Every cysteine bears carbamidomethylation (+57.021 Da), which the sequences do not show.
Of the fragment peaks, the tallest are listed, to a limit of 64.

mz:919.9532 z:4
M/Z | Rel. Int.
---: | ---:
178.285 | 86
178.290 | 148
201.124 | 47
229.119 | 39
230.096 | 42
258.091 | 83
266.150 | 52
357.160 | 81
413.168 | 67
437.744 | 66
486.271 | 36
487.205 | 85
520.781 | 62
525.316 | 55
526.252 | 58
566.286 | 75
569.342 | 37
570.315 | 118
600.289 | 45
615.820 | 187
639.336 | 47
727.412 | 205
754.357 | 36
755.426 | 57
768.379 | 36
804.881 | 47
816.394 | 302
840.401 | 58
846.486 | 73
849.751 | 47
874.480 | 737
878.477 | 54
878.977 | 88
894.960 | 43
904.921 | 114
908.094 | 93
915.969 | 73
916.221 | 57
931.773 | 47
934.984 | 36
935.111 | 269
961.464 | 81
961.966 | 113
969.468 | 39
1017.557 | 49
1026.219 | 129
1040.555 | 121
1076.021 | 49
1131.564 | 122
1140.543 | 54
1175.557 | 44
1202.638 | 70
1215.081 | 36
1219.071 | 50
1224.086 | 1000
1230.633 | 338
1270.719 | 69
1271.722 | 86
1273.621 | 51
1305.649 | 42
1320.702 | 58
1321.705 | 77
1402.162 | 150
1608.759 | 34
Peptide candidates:
1. [Formyl]-KLAEVTGFPCVPAEDLIEATSDCGAYVMVHGALK (prob. 20%)
2. KLAEVT[Formyl]GFPCVPAEDLIEATSDCGAYVMVHGALK (prob. 10%)
3. K[Formyl]LAEVTGFPCVPAEDLIEATSDCGAYVMVHGALK (prob. 10%)
Precursor neutral mass: 3675.784 Da
Peak identities, taking the likeliest candidate:
m/z 525.316: y(5)
m/z 755.426: y(7)
m/z 1017.557: y(9)
m/z 1305.649: y(12)
m/z 754.357: y(14)^2
m/z 1608.759: y(15)
m/z 804.881: y(15)^2
m/z 840.401: y(16)^2
m/z 904.921: y(17)^2
m/z 961.464: y(18)^2
m/z 1175.557: y(22)^2
m/z 1224.086: y(23)^2
m/z 816.394: y(23)^3
m/z 1273.621: y(24)^2
m/z 1402.162: y(26)^2
m/z 935.111: y(26)^3
m/z 1131.564: b(10)
m/z 566.286: b(10)^2
m/z 1230.633: b(11)
m/z 615.820: b(11)^2
m/z 934.984: b(17)^2
m/z 1215.081: y(23)-18^2
m/z 201.124: internal VT
m/z 229.119: internal EV
m/z 230.096: internal PC-28
m/z 258.091: internal PC
m/z 357.160: internal PCV
m/z 413.168: internal PAED
m/z 526.252: internal PAEDL
m/z 639.336: internal PAEDLI
m/z 961.966: y(18)^2 iso1

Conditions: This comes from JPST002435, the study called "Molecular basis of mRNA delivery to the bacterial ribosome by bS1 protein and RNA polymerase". In terms of species, the sample is from Escherichia coli. Recorded for this sample: fraction: peptide SEC fraction 5. Proteolysis: trypsin. Mass spectrometer Orbitrap Fusion Lumos, fragmentation HCD.